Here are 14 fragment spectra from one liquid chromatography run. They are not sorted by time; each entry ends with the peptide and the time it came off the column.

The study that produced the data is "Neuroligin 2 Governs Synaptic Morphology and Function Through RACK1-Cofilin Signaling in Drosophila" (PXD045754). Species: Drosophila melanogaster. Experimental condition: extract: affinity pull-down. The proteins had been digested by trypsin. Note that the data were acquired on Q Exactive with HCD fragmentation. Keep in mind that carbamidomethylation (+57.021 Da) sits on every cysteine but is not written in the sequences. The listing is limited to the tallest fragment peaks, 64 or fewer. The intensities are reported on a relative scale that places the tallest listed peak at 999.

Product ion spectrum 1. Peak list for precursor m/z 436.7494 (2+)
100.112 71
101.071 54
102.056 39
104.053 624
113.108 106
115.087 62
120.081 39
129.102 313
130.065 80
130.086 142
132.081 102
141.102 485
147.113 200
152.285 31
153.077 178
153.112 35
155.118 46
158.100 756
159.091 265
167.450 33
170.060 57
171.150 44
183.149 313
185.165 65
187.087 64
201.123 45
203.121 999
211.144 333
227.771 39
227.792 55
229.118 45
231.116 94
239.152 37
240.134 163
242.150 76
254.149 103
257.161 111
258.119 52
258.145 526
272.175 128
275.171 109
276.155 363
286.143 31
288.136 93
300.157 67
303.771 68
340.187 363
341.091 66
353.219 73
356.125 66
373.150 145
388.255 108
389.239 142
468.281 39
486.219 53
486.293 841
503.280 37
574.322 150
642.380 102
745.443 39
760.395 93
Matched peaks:
- 147.113: y1
- 276.155: y2
- 389.239: y3
- 486.293: y4
- 642.380: y6
- 231.116: b2
- 288.136: b3
- 129.102: y1-H2O
- 130.086: y1-NH3
- 258.145: y2-H2O
- 468.281: y4-H2O
- 203.121: a2
- 183.149: internal-PL-CO
- 211.144: internal-PL
- 254.149: internal-GVP
- 340.187: internal-PLE
- 353.219: internal-VGVP
- 102.056: imm E
- 104.053: imm M
Call: MVGVPLEK
Conf.: almost certain, 99%
Eluted at 38.1 min

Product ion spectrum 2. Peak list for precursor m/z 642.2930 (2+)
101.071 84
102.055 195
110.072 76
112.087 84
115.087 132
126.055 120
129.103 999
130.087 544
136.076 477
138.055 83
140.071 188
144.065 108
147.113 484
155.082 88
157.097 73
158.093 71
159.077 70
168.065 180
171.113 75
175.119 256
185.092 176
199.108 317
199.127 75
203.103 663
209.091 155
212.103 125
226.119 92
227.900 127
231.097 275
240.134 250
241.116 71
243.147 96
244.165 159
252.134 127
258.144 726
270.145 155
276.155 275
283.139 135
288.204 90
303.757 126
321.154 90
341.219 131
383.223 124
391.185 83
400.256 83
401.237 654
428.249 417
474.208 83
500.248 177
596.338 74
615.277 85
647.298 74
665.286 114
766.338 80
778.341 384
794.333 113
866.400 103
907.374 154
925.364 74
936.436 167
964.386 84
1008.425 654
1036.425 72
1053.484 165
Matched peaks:
- 147.113: y1
- 276.155: y2
- 391.185: y3
- 1053.484: y8
- 231.097: b2
- 665.286: b5
- 794.333: b6
- 1008.425: b8
- 129.103: y1-H2O
- 130.087: y1-NH3
- 258.144: y2-H2O
- 203.103: a2
- 766.338: a6
- 500.248: internal-DREV
- 102.055: imm E
- 112.087: imm R-NH3
- 136.076: imm Y
Call: TEYDREVDEK
Conf.: almost certain, 98%
Eluted at 17.0 min

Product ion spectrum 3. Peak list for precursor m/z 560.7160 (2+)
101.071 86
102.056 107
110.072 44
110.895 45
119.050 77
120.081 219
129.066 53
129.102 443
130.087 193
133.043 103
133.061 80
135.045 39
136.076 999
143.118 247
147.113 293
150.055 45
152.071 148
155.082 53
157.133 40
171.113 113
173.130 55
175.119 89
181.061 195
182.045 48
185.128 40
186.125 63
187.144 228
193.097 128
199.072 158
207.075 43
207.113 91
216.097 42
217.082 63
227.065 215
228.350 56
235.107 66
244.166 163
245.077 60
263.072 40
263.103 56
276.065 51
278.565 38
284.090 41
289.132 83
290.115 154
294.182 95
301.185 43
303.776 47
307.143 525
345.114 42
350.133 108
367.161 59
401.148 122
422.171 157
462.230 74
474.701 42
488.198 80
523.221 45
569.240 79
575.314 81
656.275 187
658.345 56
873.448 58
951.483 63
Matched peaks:
- 147.113: y1
- 307.143: y2
- 422.171: y3
- 569.240: y4
- 656.275: y5
- 245.077: b2
- 129.102: y1-H2O
- 130.087: y1-NH3
- 289.132: y2-H2O
- 290.115: y2-NH3
- 227.065: b2-H2O
- 284.090: b3-H2O
- 102.056: a1
- 217.082: a2
- 207.113: internal-SF-CO
- 235.107: internal-SF
- 263.103: internal-FD
- 276.065: internal-DC
- 350.133: internal-SFD
- 120.081: imm F
- 133.043: imm C(cam)
- 136.076: imm Y
Call: EDGYSFDCK
Conf.: almost certain, 99%
Eluted at 30.5 min

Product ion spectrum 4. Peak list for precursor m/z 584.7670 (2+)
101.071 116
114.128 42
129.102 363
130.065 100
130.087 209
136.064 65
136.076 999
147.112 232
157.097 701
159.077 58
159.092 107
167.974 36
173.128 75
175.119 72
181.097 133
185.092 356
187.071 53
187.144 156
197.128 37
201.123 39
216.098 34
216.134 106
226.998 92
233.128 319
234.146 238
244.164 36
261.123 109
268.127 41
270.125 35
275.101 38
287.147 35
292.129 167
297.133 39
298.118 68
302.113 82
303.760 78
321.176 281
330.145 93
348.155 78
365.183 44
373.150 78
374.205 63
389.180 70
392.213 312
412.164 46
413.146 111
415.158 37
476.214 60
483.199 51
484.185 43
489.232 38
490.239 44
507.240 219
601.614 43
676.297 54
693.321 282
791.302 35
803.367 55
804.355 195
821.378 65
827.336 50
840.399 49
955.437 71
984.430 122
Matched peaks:
- 147.112: y1
- 234.146: y2
- 321.176: y3
- 392.213: y4
- 507.240: y5
- 693.321: y6
- 821.378: y7
- 185.092: b2
- 348.155: b3
- 476.214: b4
- 129.102: y1-H2O
- 130.087: y1-NH3
- 216.134: y2-H2O
- 374.205: y4-H2O
- 489.232: y5-H2O
- 676.297: y6-NH3
- 803.367: y7-H2O
- 804.355: y7-NH3
- 330.145: b3-H2O
- 157.097: a2
- 159.077: internal-AS
- 187.071: internal-DA
- 233.128: internal-PY-CO
- 261.123: internal-PY
- 292.129: internal-YQ
- 302.113: internal-WD
- 373.150: internal-WDA
- 389.180: internal-PYQ
- 101.071: imm Q
- 136.076: imm Y
- 159.092: imm W
Call: SPYQWDASSK
Conf.: almost certain, 99%
Eluted at 33.1 min

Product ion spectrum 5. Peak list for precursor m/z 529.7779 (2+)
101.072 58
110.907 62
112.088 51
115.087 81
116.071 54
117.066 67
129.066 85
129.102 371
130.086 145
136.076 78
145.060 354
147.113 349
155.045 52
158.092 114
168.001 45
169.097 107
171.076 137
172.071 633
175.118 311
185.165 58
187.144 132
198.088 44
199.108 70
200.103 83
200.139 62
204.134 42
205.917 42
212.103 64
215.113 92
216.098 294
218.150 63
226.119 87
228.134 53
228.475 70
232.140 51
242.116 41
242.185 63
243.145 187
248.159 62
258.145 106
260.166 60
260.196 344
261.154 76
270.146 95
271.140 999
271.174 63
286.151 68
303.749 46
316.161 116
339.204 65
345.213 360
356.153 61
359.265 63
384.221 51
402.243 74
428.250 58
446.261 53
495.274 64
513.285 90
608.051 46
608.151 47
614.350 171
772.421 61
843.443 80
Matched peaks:
- 147.113: y1
- 248.159: y2
- 345.213: y3
- 446.261: y4
- 614.350: y6
- 772.421: y8
- 145.060: b2
- 216.098: b3
- 129.102: y1-H2O
- 130.086: y1-NH3
- 428.250: y4-H2O
- 198.088: b3-H2O
- 356.153: b5-H2O
- 117.066: a2
- 200.103: internal-GAA
- 270.146: internal-PAT
Call: SGAASAPATPTK
Conf.: almost certain, 99%
Eluted at 12.0 min

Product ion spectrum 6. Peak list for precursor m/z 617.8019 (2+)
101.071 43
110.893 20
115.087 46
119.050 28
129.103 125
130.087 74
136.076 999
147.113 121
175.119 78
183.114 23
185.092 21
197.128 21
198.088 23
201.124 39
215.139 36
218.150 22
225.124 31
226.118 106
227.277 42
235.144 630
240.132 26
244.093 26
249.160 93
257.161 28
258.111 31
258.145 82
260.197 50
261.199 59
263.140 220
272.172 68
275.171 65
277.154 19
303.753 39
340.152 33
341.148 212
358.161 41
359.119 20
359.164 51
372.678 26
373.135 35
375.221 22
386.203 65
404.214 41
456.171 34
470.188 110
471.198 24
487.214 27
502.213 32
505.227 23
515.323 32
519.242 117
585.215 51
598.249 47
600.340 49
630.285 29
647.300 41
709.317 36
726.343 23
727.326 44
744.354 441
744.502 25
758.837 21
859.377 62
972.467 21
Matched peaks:
- 147.113: y1
- 275.171: y2
- 404.214: y3
- 519.242: y4
- 647.300: y5
- 744.354: y6
- 372.678: y6(2+)
- 859.377: y7
- 972.467: y8
- 263.140: b2
- 129.103: y1-H2O
- 130.087: y1-NH3
- 257.161: y2-H2O
- 258.145: y2-NH3
- 386.203: y3-H2O
- 502.213: y4-NH3
- 726.343: y6-H2O
- 727.326: y6-NH3
- 235.144: a2
- 226.118: internal-PQ
- 244.093: internal-QD
- 249.160: internal-YI-CO
- 277.154: internal-YI
- 341.148: internal-DPQ
- 373.135: internal-QDE
- 456.171: internal-DPQD
- 470.188: internal-PQDE
- 598.249: internal-PQDEQ
- 101.071: imm Q
- 136.076: imm Y
Call: VYIDPQDEQK
Conf.: almost certain, 99%
Eluted at 26.0 min

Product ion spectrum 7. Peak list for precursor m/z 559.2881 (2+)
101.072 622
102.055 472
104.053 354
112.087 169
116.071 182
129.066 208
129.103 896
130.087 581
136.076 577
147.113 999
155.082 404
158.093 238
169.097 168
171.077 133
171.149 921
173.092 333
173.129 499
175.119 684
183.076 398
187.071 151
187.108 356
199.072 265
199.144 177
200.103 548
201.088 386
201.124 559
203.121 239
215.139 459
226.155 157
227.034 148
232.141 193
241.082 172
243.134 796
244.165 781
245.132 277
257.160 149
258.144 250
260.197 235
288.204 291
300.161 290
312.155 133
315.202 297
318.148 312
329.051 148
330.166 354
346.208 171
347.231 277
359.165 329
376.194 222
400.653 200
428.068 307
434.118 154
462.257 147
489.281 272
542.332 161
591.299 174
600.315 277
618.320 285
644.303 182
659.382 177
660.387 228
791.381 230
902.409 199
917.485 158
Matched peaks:
- 147.113: y1
- 260.197: y2
- 347.231: y3
- 462.257: y4
- 591.299: y5
- 791.381: y7
- 199.144: b2
- 129.103: y1-H2O
- 130.087: y1-NH3
- 902.409: y8-NH3
- 171.149: a2
- 101.072: imm Q
- 102.055: imm E
Call: VVQAEEDSLK
Conf.: almost certain, 99%
Eluted at 23.0 min

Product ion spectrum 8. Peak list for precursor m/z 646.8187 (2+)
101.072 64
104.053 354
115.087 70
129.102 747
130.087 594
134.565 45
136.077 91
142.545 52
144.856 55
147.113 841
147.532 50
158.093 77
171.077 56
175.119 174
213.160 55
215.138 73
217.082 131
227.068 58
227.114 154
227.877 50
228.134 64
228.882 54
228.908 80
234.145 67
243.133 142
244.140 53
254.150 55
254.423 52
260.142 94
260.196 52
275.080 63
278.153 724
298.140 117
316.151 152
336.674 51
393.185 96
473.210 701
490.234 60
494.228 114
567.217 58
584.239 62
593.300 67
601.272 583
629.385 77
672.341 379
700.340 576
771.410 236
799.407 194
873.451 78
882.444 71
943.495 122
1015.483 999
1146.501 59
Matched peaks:
- 147.113: y1
- 278.153: y2
- 393.185: y3
- 494.228: y4
- 593.300: y5
- 244.140: b2
- 473.210: b4
- 601.272: b5
- 700.340: b6
- 799.407: b7
- 1015.483: b9
- 129.102: y1-H2O
- 130.087: y1-NH3
- 260.142: y2-H2O
- 227.114: b2-NH3
- 584.239: b5-NH3
- 882.444: b8-H2O
- 672.341: a6
- 771.410: a7
- 217.082: internal-TD
- 228.134: internal-QV
- 298.140: internal-VTD-H2O
- 316.151: internal-VTD
- 101.072: imm Q
- 104.053: imm M
Call: SRNDQVVTDMK
Conf.: almost certain, 99%
Eluted at 22.9 min

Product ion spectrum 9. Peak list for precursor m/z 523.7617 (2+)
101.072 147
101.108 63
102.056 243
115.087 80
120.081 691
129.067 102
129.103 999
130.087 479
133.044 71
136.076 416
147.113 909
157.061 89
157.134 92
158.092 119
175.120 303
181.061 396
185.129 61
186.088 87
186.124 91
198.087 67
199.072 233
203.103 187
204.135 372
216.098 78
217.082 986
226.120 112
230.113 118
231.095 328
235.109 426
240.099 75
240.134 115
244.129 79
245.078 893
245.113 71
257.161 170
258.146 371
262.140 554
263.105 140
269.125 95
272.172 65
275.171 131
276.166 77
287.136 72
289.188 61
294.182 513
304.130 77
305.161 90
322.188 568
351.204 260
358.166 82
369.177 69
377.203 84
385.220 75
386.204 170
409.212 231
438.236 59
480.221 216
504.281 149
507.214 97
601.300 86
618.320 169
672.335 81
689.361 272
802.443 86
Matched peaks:
- 147.113: y1
- 275.171: y2
- 504.281: y4
- 618.320: y5
- 689.361: y6
- 802.443: y7
- 245.078: b2
- 358.166: b3
- 129.103: y1-H2O
- 130.087: y1-NH3
- 257.161: y2-H2O
- 258.146: y2-NH3
- 385.220: y3-H2O
- 386.204: y3-NH3
- 244.129: y4-NH3(2+)
- 601.300: y5-NH3
- 672.335: y6-NH3
- 217.082: a2
- 269.125: internal-ANT-H2O
- 287.136: internal-ANT
- 101.072: imm Q
- 101.108: imm K
- 102.056: imm E
Call: DELANTQQK
Conf.: almost certain, 99%
Eluted at 12.7 min

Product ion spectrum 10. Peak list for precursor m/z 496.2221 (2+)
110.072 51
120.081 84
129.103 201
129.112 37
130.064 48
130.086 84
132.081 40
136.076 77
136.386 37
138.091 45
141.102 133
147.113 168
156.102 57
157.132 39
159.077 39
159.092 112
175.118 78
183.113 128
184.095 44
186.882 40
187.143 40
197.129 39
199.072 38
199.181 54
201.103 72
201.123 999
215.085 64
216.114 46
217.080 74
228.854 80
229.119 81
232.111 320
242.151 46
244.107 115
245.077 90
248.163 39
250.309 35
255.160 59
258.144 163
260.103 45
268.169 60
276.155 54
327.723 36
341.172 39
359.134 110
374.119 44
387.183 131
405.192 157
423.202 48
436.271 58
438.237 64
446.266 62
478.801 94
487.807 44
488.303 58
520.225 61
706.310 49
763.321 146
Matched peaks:
- 147.113: y1
- 276.155: y2
- 405.192: y3
- 520.225: y4
- 706.310: y5
- 763.321: y6
- 229.119: b2
- 129.103: y1-H2O
- 130.086: y1-NH3
- 387.183: y3-H2O
- 201.123: a2
- 258.144: a3
- 216.114: internal-GW-CO
- 217.080: internal-DE-CO
- 244.107: internal-GW
- 245.077: internal-DE
- 359.134: internal-GWD
- 374.119: internal-DEE
- 159.092: imm W
Call: DLGWDEEK
Conf.: almost certain, 99%
Eluted at 37.4 min

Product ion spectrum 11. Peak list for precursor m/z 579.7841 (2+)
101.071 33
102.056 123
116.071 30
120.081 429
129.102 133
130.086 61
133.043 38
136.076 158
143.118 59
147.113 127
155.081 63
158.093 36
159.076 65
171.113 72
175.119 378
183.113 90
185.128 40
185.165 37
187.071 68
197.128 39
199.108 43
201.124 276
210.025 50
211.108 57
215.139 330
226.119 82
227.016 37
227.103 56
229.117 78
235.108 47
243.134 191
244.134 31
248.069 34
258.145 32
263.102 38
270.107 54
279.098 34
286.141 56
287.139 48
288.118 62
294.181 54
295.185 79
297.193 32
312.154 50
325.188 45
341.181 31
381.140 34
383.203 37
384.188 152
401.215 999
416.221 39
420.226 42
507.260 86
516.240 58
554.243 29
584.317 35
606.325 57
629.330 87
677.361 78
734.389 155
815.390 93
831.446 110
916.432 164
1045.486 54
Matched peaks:
- 175.119: y1
- 401.215: y3
- 516.240: y4
- 629.330: y5
- 815.390: y7
- 916.432: y8
- 1045.486: y9
- 243.134: b2
- 158.093: y1-NH3
- 287.139: y2-NH3
- 383.203: y3-H2O
- 384.188: y3-NH3
- 215.139: a2
- 159.076: internal-TG
- 187.071: internal-GE
- 199.108: internal-PE-CO
- 201.124: internal-LD-CO
- 227.103: internal-PE
- 229.117: internal-LD
- 270.107: internal-ETG-H2O
- 288.118: internal-ETG
- 102.056: imm E
Call: IETGELDPER
Conf.: almost certain, 99%
Eluted at 31.7 min

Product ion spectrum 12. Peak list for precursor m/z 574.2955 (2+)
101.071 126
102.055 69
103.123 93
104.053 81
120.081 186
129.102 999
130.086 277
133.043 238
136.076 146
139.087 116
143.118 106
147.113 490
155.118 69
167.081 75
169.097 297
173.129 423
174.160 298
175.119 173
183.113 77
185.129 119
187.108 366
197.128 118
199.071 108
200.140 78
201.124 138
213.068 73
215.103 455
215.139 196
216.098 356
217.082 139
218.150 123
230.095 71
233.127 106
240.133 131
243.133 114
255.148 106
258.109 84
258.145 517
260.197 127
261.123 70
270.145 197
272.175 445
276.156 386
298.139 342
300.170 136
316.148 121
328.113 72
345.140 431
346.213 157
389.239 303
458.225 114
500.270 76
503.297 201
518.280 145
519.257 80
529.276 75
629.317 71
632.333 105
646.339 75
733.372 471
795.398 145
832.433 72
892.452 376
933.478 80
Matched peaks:
- 147.113: y1
- 276.156: y2
- 389.239: y3
- 518.280: y4
- 646.339: y5
- 733.372: y6
- 832.433: y7
- 933.478: y8
- 215.103: b2
- 316.148: b3
- 129.102: y1-H2O
- 130.086: y1-NH3
- 258.145: y2-H2O
- 500.270: y4-H2O
- 629.317: y5-NH3
- 298.139: b3-H2O
- 187.108: a2
- 345.140: internal-SQE
- 458.225: internal-SQEL
- 101.071: imm Q
- 102.055: imm E
Call: VDTVSQELEK
Conf.: almost certain, 99%
Eluted at 30.6 min

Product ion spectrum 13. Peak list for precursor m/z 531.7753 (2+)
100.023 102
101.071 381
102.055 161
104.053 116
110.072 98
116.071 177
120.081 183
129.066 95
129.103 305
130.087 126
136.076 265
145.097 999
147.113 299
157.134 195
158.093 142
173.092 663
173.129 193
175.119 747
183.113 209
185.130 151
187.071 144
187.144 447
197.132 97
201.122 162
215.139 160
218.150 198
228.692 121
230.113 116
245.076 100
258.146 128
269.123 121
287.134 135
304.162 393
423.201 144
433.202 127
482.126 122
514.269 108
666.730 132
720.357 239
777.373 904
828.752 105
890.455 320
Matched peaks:
- 175.119: y1
- 304.162: y2
- 433.202: y3
- 720.357: y6
- 777.373: y7
- 890.455: y8
- 173.092: b2
- 158.093: y1-NH3
- 287.134: y2-NH3
- 145.097: a2
- 157.134: internal-AL-CO
- 173.129: internal-SL-CO
- 183.113: internal-SL-H2O
- 185.130: internal-AL
- 201.122: internal-SL
- 258.146: internal-LGS
- 102.055: imm E
Call: TALGSSLEER
Conf.: almost certain, 99%
Eluted at 31.3 min

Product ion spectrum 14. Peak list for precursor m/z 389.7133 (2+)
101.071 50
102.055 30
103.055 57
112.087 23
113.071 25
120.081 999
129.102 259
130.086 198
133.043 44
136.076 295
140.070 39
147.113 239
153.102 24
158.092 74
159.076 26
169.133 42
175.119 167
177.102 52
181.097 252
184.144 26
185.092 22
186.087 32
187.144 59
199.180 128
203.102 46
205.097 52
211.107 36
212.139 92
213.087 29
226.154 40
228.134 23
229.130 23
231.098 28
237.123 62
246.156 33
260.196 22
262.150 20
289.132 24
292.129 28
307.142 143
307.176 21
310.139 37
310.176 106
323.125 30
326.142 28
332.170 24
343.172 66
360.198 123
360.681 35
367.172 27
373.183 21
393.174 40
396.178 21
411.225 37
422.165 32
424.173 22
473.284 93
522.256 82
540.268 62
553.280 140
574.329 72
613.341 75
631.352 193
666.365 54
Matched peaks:
- 175.119: y1
- 246.156: y2
- 360.198: y3
- 473.284: y4
- 574.329: y5
- 631.352: y6
- 205.097: b2
- 158.092: y1-NH3
- 229.130: y2-NH3
- 343.172: y3-NH3
- 613.341: y6-H2O
- 307.176: y6-H2O(2+)
- 177.102: a2
- 112.087: imm R-NH3
- 120.081: imm F
Call: FGTINAR
Conf.: almost certain, 99%
Eluted at 26.3 min